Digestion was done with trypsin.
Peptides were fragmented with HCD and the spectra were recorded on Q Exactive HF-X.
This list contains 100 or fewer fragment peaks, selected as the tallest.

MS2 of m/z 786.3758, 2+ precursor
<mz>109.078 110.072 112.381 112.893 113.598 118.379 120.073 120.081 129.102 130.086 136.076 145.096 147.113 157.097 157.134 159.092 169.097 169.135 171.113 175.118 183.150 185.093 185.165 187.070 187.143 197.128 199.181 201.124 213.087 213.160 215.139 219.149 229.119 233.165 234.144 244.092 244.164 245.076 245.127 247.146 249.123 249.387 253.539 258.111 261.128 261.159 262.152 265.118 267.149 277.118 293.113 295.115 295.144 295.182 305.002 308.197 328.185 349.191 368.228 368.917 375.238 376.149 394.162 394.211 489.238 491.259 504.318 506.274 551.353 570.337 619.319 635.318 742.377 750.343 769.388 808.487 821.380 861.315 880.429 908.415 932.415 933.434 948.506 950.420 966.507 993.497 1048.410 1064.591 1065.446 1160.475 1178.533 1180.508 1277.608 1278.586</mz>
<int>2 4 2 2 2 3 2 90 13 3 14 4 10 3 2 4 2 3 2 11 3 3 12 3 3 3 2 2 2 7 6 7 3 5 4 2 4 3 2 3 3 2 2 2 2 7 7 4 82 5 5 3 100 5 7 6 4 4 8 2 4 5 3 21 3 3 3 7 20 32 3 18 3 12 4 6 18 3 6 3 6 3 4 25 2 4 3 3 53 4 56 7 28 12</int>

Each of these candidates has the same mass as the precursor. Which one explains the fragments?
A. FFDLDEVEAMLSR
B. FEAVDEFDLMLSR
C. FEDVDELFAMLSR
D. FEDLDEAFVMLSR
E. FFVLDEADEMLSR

Candidate E, FFVLDEADEMLSR. Matches (b and y ions) = 6 for A, 5 for B, 6 for C, 5 for D and 13 for E.

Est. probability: 0.99
Peak identities:
- y1, 175.12
- y2, 262.15
- y3, 375.24
- y4, 506.27
- y5, 635.32
- y6, 750.34
- y7, 821.38
- y8, 950.42
- y9, 1065.45
- y10, 1178.53
- y11, 1277.61
- b2, 295.14
- b3, 394.21
- y8-H2O, 932.42
- a2, 267.15
- internal VL-CO, 185.17
- internal AD, 187.07
- internal LS, 201.12
- internal VL, 213.16
- internal LD, 229.12
- internal DE, 245.08
- internal VLD, 328.19
- imm. F, 120.08